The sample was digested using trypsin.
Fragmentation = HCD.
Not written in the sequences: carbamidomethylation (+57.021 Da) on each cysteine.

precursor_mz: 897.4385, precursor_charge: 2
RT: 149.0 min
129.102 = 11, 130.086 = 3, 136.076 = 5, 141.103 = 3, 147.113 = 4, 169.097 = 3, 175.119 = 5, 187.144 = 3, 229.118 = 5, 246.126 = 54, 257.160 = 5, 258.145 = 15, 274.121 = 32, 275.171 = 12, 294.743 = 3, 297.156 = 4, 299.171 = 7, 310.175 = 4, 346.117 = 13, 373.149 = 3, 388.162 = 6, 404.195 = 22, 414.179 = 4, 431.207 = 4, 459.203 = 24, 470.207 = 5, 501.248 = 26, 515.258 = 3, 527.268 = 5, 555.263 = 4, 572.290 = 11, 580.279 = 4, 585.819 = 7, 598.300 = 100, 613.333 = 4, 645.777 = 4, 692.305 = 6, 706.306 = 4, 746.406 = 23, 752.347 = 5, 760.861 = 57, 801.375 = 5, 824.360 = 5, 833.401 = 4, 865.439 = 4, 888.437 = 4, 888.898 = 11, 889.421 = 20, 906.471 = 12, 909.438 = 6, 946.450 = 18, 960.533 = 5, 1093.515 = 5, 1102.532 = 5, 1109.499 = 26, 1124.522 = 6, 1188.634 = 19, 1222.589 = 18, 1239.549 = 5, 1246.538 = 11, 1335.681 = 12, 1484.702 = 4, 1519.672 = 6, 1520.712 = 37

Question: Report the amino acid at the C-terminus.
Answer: Lysine (K)

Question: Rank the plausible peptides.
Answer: LCNALLYGGAYPPPCK (secure)

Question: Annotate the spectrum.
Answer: 129.102 y(1)-H2O, 130.086 y(1)-NH3, 136.076 immonium Y, 147.113 y(1), 246.126 a(2), 274.121 b(2), 299.171 internal NAL, 346.117 internal CNA, 388.162 b(3), 404.195 y(3), 431.207 a(4), 459.203 b(4), 501.248 y(4), 555.263 y(10)++, 572.290 b(5), 598.300 y(5), 888.437 parent-H2O++, 889.421 y(8), 946.450 y(9), 1109.499 y(10), 1222.589 y(11), 1335.681 y(12)

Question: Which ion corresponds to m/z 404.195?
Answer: m/z 404.195 is identified as y(3), representing the last 3 residues (PCK), charge 1+.

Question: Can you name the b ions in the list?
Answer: b2, b3, b4 and b5.

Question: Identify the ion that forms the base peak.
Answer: mz=598.300; ion=y(5); description=the last 5 residues (PPPCK), charge 1+